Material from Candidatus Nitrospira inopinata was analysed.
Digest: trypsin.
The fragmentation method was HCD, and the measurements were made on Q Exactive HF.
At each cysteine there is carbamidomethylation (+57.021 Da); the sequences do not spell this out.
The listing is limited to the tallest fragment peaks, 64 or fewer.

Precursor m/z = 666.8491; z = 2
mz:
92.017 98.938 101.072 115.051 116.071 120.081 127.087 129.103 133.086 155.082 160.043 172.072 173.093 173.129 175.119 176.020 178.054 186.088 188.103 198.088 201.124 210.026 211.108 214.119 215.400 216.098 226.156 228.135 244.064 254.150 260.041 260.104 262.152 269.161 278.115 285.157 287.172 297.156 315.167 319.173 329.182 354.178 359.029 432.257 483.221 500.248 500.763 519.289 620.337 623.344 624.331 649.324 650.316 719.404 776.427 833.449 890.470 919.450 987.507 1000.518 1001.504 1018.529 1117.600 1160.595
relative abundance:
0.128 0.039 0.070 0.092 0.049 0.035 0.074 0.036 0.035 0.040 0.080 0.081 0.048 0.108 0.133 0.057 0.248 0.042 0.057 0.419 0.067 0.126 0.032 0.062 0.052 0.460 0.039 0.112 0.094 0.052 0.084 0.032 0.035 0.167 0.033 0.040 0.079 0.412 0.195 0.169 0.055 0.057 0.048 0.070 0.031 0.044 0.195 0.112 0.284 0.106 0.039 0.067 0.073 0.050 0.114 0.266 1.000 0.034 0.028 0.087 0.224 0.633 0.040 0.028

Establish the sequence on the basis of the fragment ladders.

The precursor is at m/z 666.8491, its charge is 2+, and its neutral mass is 1331.684 Da.

The y series is read from the C-terminus and starts from water plus a proton (19.018):
y1 175.119: +156.101 = R
y2 262.152: +87.033 = S
y3 319.173: +57.021 = G
y4 432.257: +113.084 = L/I
y5 519.289: +87.032 = S
y6 620.337: +101.048 = T
y7 719.404: +99.067 = V
y8 776.427: +57.023 = G
y9 833.449: +57.022 = G
y10 890.470: +57.021 = G
y11 1018.529: +128.059 = Q
y12 1117.600: +99.071 = V
Difference between MH+ and the last y ion: 215.09 = tentatively N + T, or Q + S, order unknown

b ions in order from the N-terminus, measured from a proton (1.007):
b? 115.051: +114.044 = a mass that would fit N, or G + G
b? 216.098: +101.047 = T
b? 315.167: +99.069 = V
b? 500.248: +185.081 = tentatively A + N, or G + Q, order unknown

Partial sequence: (114.044 Da)TVQGGGVTSLGSR. Read L as L or I.

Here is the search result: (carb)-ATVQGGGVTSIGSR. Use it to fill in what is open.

114.044 = (carb)-A (calculated 114.043)
The whole peptide comes to 1331.679 Da, against 1331.684 measured.

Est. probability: 0.85
Matched peaks:
- y1+ +R, 175.119
- y2+ +S, 262.152
- y3+ +G, 319.173
- y4+ +I, 432.257
- y5+ +S, 519.289
- y6+ +T, 620.337
- y7+ +V, 719.404
- y8+ +G, 776.427
- y9+ +G, 833.449
- y10+ +G, 890.470
- y11+ +Q, 1018.529
- y12+ +V, 1117.600
- b1+ +(carb)-A, 115.051
- b2+ +T, 216.098
- b3+ +V, 315.167
- b5+ +QG, 500.248
- y11-H2O+, 1000.518
- y11-NH3+, 1001.504
- y11-H2O++, 500.763
- b2-H2O+, 198.088
- b3-H2O+, 297.156
- b5-NH3+, 483.221
- a2+, 188.103
- a3+, 287.172
- int GGG, 172.072
- int TV-CO, 173.129
- int QG, 186.088
- int TV, 201.124
- int GGV, 214.119
- int VQ, 228.135
- int VQG, 285.157
- int TVQ, 329.182
- imm. Q, 101.072